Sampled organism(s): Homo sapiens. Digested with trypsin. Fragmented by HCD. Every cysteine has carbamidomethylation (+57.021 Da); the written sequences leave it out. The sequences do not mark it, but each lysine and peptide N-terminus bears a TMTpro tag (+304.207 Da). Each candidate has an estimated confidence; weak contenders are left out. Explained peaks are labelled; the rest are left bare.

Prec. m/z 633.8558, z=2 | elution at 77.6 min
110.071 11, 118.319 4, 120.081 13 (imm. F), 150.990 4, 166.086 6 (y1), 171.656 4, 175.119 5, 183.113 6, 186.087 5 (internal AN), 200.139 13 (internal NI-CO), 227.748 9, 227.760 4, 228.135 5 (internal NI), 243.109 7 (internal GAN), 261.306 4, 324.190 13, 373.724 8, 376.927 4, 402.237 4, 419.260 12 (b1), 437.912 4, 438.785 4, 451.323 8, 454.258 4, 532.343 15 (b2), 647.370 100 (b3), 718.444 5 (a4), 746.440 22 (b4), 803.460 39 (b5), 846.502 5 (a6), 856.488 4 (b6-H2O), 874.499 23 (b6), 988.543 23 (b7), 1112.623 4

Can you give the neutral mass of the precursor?
First m/z − 1.00728, then × 2: 1265.697 Da.

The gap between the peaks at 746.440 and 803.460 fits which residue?
Spacing 57.020 -> glycine (G), residue mass 57.021.

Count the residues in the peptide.
The peptide has 9 residues.

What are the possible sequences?
1. NLDVGANIF (confidence 0.99)

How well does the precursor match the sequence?
Theoretical m/z = 633.8543, thus error = +2.4 ppm.

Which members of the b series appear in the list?
b1, b2, b3, b4, b5, b6 and b7.

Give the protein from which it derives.
Splicing factor 3B subunit 4 (SF3B4, Q15427), residues 95 to 103.